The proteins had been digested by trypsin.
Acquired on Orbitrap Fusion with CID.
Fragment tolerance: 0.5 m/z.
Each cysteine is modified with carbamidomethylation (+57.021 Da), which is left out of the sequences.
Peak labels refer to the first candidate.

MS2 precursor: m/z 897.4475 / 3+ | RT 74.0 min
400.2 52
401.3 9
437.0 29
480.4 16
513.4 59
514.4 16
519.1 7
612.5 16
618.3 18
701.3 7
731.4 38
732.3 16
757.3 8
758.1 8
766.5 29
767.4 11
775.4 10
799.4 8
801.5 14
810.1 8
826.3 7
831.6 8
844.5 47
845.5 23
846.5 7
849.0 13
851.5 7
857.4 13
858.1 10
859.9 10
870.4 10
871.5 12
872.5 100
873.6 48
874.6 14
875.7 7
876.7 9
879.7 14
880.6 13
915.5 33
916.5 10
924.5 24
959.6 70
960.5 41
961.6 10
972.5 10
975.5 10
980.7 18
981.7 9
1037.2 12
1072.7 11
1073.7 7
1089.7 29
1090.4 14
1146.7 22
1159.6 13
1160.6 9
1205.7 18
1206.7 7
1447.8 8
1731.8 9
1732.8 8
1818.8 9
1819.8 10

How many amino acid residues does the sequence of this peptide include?
Residues: 26.

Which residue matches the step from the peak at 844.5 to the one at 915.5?
The spacing comes out at 71.0. That corresponds to alanine (A), residue mass 71.0.

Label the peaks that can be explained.
mz,ion
400.2,y4
513.4,y5
612.5,y6
775.4,y7
872.5,y8
437.0,y8++
959.6,y9
480.4,y9++
1072.7,y10
1159.6,y11
831.6,y15++
859.9,y16++
980.7,y19++
1037.2,y20++
519.1,b5
618.3,b6
731.4,b7
844.5,b8
915.5,b9
972.5,b10
701.3,b14++
766.5,b15++
810.1,b16++
1731.8,b17
1818.8,b18
1089.7,b21++
757.3,b15-H2O++
857.4,b17-H2O++
401.3,y4 M+1
514.4,y5 M+1
732.3,b7 M+1
845.5,b8 M+1
873.6,y8 M+1
916.5,b9 M+1
960.5,y9 M+1
1073.7,y10 M+1
1160.6,y11 M+1
1732.8,b17 M+1
1819.8,b18 M+1

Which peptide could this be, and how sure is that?
CGDADVIIAGGQENMSLSPYVLPGAR (prob. 0.99)

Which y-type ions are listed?
y4, y5, y6, y7, y8, y9, y10, y11, y15, y16, y19 and y20.

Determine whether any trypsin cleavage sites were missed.
Count: 0.

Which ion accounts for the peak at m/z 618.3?
The signal at m/z 618.3 is annotated b6: the first 6 residues (CGDADV), charge 1+.

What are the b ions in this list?
b5, b6, b7, b8, b9, b10, b14, b15, b16, b17, b18 and b21.